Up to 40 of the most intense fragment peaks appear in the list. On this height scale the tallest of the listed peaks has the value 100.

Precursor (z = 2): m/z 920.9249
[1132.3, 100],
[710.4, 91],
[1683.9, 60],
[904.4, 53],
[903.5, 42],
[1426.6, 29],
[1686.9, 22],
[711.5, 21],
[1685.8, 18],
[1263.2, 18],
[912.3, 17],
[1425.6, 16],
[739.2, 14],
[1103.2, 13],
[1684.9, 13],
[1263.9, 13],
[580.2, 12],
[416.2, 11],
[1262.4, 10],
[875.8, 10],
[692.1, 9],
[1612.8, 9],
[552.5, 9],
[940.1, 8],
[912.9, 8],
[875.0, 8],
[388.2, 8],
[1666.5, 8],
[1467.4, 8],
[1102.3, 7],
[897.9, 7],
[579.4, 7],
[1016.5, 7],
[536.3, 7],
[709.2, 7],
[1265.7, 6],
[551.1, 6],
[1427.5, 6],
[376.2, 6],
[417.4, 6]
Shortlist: {"[TMT6plex]-WYC[Carbamidomethyl]YNDSSC[Carbamidomethyl]K[TMT6plex]": 0.99}
PTMs: a TMT 6/10/11-plex tag on the N-terminus, carbamidomethylation on C3, carbamidomethylation on C9 and a TMT 6/10/11-plex tag on K10; Molecular formula: C75[13C]8H119N17[15N]2O24S2; Calculated monoisotopic mass: 1839.8326 Da; Precursor mass error: +1.4 ppm; Explained intensity: 29%; Precursor neutral mass: 1839.835 Da; Residues the ladder does not order: Y4-N5
Annotation: 376.2 y1; 536.3 y2; 710.4 y4; 1102.3 y7; 1262.4 y8; 1425.6 y9; 416.2 b1; 579.4 b2; 739.2 b3; 1016.5 b5; 388.2 a1; 551.1 a2; 711.5 y4 iso1

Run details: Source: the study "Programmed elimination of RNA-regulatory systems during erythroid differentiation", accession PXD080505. The study's record names Homo sapiens and Mus musculus. The sample: material: sorted blood reticulocytes; method: TMT multiplexed, SPS-MS3 with FAIMS; fraction: BPRP fraction 11. Enzyme used for proteolysis: trypsin. The experiment used CID for fragmentation. Expect fragment mass errors of up to 0.5 m/z.